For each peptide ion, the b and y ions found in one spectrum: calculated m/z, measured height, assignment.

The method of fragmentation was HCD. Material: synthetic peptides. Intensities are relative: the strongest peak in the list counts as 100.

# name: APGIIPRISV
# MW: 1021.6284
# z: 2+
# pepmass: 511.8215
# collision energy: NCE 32
|| m/z || I(rel) % || assignment ||
|| 118.09 || 1 || y1 ||
|| 169.10 || 15 || b2 ||
|| 205.12 || 2 || y2 ||
|| 226.12 || 17 || b3 ||
|| 286.18 || 1 || y5 2+ ||
|| 318.20 || 1 || y3 ||
|| 339.20 || 15 || b4 ||
|| 342.72 || 1 || y6 2+ ||
|| 409.77 || 1 || b8 2+ ||
|| 452.29 || 5 || b5 ||
|| 453.28 || 1 || b9 2+ ||
|| 474.30 || 4 || y4 ||
|| 476.30 || 81 || y9 2+ ||
|| 571.36 || 100 || y5 ||
|| 684.44 || 67 || y6 ||
|| 797.52 || 17 || y7 ||
|| 818.52 || 1 || b8 ||
|| 854.55 || 93 || y8 ||
|| 905.56 || 1 || b9 ||
|| 951.60 || 7 || y9 ||

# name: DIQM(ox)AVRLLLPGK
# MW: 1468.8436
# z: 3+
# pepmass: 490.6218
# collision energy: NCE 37
|| m/z || I(rel) % || assignment ||
|| 147.11 || 18 || y1 ||
|| 204.13 || 26 || y2 ||
|| 229.12 || 8 || b2 ||
|| 301.19 || 100 || y3 ||
|| 357.18 || 2 || b3 ||
|| 398.77 || 2 || y7 2+ ||
|| 414.27 || 9 || y4 ||
|| 415.71 || 2 || b7 2+ ||
|| 448.31 || 2 || y8 2+ ||
|| 483.83 || 6 || y9 2+ ||
|| 557.34 || 4 || y10 2+ ||
|| 621.37 || 4 || y11 2+ ||
|| 640.44 || 1 || y6 ||
|| 796.54 || 2 || y7 ||
|| 966.65 || 7 || y9 ||

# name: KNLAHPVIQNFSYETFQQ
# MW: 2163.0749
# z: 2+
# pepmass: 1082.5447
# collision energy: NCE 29
|| m/z || I(rel) % || assignment ||
|| 147.08 || 18 || y1 ||
|| 243.15 || 4 || b2 ||
|| 275.14 || 47 || y2 ||
|| 356.23 || 4 || b3 ||
|| 422.20 || 22 || y3 ||
|| 427.27 || 11 || b4 ||
|| 501.30 || 2 || b9 2+ ||
|| 523.25 || 13 || y4 ||
|| 558.32 || 5 || b10 2+ ||
|| 564.33 || 100 || b5 ||
|| 631.85 || 6 || b11 2+ ||
|| 652.29 || 5 || y5 ||
|| 661.38 || 5 || b6 ||
|| 675.37 || 12 || b12 2+ ||
|| 756.90 || 8 || b13 2+ ||
|| 760.45 || 21 || b7 ||
|| 815.36 || 3 || y6 ||
|| 821.42 || 19 || b14 2+ ||
|| 871.95 || 21 || b15 2+ ||
|| 873.53 || 26 || b8 ||
|| 902.39 || 2 || y7 ||
|| 945.48 || 17 || b16 2+ ||
|| 1001.59 || 13 || b9 ||
|| 1009.51 || 18 || b17 2+ ||
|| 1018.50 || 3 || y17 2+ ||
|| 1049.46 || 1 || y8 ||
|| 1115.63 || 9 || b10 ||
|| 1262.70 || 11 || b11 ||
|| 1291.56 || 1 || y10 ||
|| 1349.73 || 7 || b12 ||
|| 1512.80 || 3 || b13 ||
|| 1641.84 || 1 || b14 ||

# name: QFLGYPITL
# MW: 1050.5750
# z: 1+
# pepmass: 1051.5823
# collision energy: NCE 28
|| m/z || I(rel) % || assignment ||
|| 233.15 || 14 || y2 ||
|| 276.13 || 12 || b2 ||
|| 346.23 || 2 || y3 ||
|| 389.22 || 12 || b3 ||
|| 443.29 || 100 || y4 ||
|| 446.24 || 18 || b4 ||
|| 606.35 || 13 || y5 ||
|| 609.30 || 30 || b5 ||
|| 663.37 || 5 || y6 ||
|| 706.36 || 5 || b6 ||
|| 776.46 || 5 || y7 ||
|| 819.44 || 6 || b7 ||
|| 920.49 || 4 || b8 ||

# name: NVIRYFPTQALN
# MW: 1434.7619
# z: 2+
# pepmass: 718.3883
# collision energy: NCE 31
|| m/z || I(rel) % || assignment ||
|| 133.06 || 6 || y1 ||
|| 214.12 || 24 || b2 ||
|| 246.14 || 9 || y2 ||
|| 317.18 || 3 || y3 ||
|| 327.20 || 3 || b3 ||
|| 397.22 || 7 || b6 2+ ||
|| 445.24 || 2 || y4 ||
|| 445.75 || 10 || b7 2+ ||
|| 483.30 || 12 || b4 ||
|| 496.27 || 10 || b8 2+ ||
|| 560.30 || 17 || b9 2+ ||
|| 595.82 || 44 || b10 2+ ||
|| 643.34 || 10 || y6 ||
|| 646.37 || 11 || b5 ||
|| 652.36 || 1 || b11 2+ ||
|| 790.41 || 1 || y7 ||
|| 793.44 || 100 || b6 ||
|| 890.49 || 3 || b7 ||
|| 991.54 || 22 || b8 ||
|| 1109.57 || 2 || y9 ||
|| 1119.59 || 20 || b9 ||
|| 1190.63 || 39 || b10 ||
|| 1222.66 || 4 || y10 ||
|| 1303.72 || 1 || b11 ||

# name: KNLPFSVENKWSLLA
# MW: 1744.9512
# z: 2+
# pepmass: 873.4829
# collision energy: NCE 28
|| m/z || I(rel) % || assignment ||
|| 203.14 || 18 || y2 ||
|| 243.15 || 19 || b2 ||
|| 316.22 || 4 || y3 ||
|| 356.23 || 100 || b3 ||
|| 403.26 || 3 || y4 ||
|| 453.28 || 5 || b4 ||
|| 579.32 || 5 || b10 2+ ||
|| 589.33 || 4 || y5 ||
|| 600.35 || 22 || b5 ||
|| 672.36 || 19 || b11 2+ ||
|| 687.38 || 14 || b6 ||
|| 695.87 || 9 || y12 2+ ||
|| 715.88 || 28 || b12 2+ ||
|| 717.43 || 8 || y6 ||
|| 752.41 || 6 || y13 2+ ||
|| 772.42 || 69 || b13 2+ ||
|| 786.45 || 41 || b7 ||
|| 828.96 || 97 || b14 2+ ||
|| 831.47 || 10 || y7 ||
|| 915.49 || 19 || b8 ||
|| 960.51 || 12 || y8 ||
|| 1029.54 || 15 || b9 ||
|| 1059.58 || 6 || y9 ||
|| 1146.62 || 6 || y10 ||
|| 1157.63 || 14 || b10 ||
|| 1293.68 || 2 || y11 ||
|| 1343.71 || 4 || b11 ||
|| 1390.74 || 22 || y12 ||

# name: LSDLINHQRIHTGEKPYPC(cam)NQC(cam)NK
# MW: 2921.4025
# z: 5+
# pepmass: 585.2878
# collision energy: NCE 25
|| m/z || I(rel) % || assignment ||
|| 147.11 || 12 || y1 ||
|| 201.12 || 100 || b2 ||
|| 261.16 || 6 || y2 ||
|| 316.15 || 30 || b3 ||
|| 421.19 || 11 || y3 ||
|| 429.23 || 10 || b4 ||
|| 460.69 || 46 || y7 2+ ||
|| 549.24 || 7 || y4 ||
|| 663.29 || 17 || y5 ||
|| 668.35 || 23 || b17 3+ ||
|| 710.67 || 29 || y17 3+ ||
|| 747.83 || 8 || y12 2+ ||
|| 756.36 || 15 || y18 3+ ||
|| 794.37 || 31 || y19 3+ ||
|| 832.07 || 10 || y20 3+ ||
|| 920.37 || 26 || y7 ||

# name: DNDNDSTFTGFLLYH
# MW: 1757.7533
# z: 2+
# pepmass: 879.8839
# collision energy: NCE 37
|| m/z || I(rel) % || assignment ||
|| 156.08 || 100 || y1 ||
|| 230.08 || 35 || b2 ||
|| 319.14 || 60 || y2 ||
|| 345.10 || 18 || b3 ||
|| 432.22 || 23 || y3 ||
|| 459.15 || 4 || b4 ||
|| 545.31 || 12 || y4 ||
|| 574.17 || 3 || b5 ||
|| 692.38 || 3 || y5 ||
|| 749.40 || 8 || y6 ||
|| 850.45 || 11 || y7 ||
|| 997.51 || 6 || y8 ||
|| 1098.56 || 4 || y9 ||
|| 1185.59 || 3 || y10 ||

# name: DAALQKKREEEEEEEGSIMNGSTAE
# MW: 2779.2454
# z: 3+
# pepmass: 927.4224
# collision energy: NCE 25
|| m/z || I(rel) % || assignment ||
|| 148.06 || 34 || y1 ||
|| 187.07 || 7 || b2 ||
|| 219.10 || 59 || y2 ||
|| 258.11 || 9 || b3 ||
|| 320.15 || 21 || y3 ||
|| 407.18 || 7 || y4 ||
|| 464.20 || 10 || y5 ||
|| 578.24 || 22 || y6 ||
|| 709.28 || 15 || y7 ||
|| 714.36 || 8 || b12 2+ ||
|| 778.88 || 16 || b13 2+ ||
|| 822.37 || 12 || y8 ||
|| 843.40 || 60 || b14 2+ ||
|| 907.92 || 32 || b15 2+ ||
|| 909.40 || 22 || y9 ||
|| 936.43 || 18 || b16 2+ ||
|| 979.95 || 56 || b17 2+ ||
|| 1036.49 || 100 || b18 2+ ||
|| 1102.01 || 91 || b19 2+ ||
|| 1159.03 || 36 || b20 2+ ||
|| 1187.55 || 32 || b21 2+ ||
|| 1231.06 || 25 || b22 2+ ||
|| 1281.58 || 26 || b23 2+ ||

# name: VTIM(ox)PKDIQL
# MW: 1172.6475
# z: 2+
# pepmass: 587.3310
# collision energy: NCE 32
|| m/z || I(rel) % || assignment ||
|| 132.10 || 30 || y1 ||
|| 201.12 || 53 || b2 ||
|| 260.16 || 11 || y2 ||
|| 314.21 || 14 || b3 ||
|| 343.70 || 4 || b6 2+ ||
|| 357.21 || 4 || y6 2+ ||
|| 373.24 || 2 || y3 ||
|| 401.21 || 4 || b7 2+ ||
|| 430.73 || 1 || y7 2+ ||
|| 457.75 || 2 || b8 2+ ||
|| 461.24 || 30 || b4 ||
|| 487.27 || 2 || y8 2+ ||
|| 521.78 || 2 || b9 2+ ||
|| 616.37 || 8 || y5 ||
|| 686.39 || 7 || b6 ||
|| 713.42 || 100 || y6 ||
|| 801.42 || 34 || b7 ||
|| 860.45 || 35 || y7 ||
|| 914.50 || 31 || b8 ||
|| 973.54 || 13 || y8 ||
|| 1042.56 || 9 || b9 ||
|| 1074.59 || 5 || y9 ||